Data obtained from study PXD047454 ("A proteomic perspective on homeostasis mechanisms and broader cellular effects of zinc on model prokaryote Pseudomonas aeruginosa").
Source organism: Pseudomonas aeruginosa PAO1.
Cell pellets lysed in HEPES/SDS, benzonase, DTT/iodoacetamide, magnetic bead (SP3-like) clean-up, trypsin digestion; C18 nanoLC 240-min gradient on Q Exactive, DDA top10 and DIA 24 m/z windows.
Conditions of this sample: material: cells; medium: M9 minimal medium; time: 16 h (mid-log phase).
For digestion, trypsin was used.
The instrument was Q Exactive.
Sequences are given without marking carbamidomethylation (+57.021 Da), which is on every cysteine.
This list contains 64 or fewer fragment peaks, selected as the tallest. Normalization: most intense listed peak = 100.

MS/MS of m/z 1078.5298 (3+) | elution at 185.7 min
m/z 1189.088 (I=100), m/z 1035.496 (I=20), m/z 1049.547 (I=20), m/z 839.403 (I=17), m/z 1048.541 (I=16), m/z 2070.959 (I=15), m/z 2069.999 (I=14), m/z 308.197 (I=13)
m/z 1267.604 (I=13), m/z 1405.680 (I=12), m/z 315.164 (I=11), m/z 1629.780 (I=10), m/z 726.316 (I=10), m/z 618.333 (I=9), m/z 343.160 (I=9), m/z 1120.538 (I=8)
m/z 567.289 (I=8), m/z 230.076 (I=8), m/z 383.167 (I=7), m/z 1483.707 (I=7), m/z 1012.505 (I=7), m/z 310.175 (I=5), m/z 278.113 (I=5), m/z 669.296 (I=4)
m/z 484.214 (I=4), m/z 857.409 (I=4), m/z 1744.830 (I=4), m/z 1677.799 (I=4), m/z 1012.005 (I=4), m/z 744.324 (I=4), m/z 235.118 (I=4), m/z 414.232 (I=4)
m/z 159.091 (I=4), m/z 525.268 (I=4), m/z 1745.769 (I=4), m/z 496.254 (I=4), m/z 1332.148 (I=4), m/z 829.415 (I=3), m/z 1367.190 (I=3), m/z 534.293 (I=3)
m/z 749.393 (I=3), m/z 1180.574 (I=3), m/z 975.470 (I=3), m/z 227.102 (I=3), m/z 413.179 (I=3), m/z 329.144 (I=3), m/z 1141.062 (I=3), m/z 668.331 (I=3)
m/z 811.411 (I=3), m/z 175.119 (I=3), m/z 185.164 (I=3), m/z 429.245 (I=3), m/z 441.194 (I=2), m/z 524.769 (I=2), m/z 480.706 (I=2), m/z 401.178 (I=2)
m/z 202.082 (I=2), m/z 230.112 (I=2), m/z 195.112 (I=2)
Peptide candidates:
1) SGGAGATGGAGIPPIPEVDFSKFGEVEEVAMTR (90%)
Calculated mass: 3232.5710 Da; Precursor mass error: -1.1 ppm; Matched intensity: 63%; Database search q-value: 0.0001; Species: Pseudomonas aeruginosa; Measured neutral mass: 3232.568 Da; Order not shown by the fragments: S1-G3, A4-A6, T7-G11, P13-I15, P16-V18, F20-K22, G24-T32
Assignments:
175.119: y1
195.112: internal PP
202.082: b3
227.102: internal PE
230.112: internal GAT
308.197: internal IPP
383.167: b6-H2O
401.178: b6
484.214: b7-H2O
534.293: internal PPIPE
669.296: b10-H2O
726.316: b11-H2O
744.324: b11
829.415: a12
839.403: b12-H2O
857.409: b12
975.470: b22-NH3++
1035.496: y18++
1048.541: b23-H2O++
1120.538: y10
1180.574: y21-NH3++
1189.088: y21++
1267.604: y11
1405.680: b30-NH3++
1629.780: y14
1744.830: y15
2069.999: y18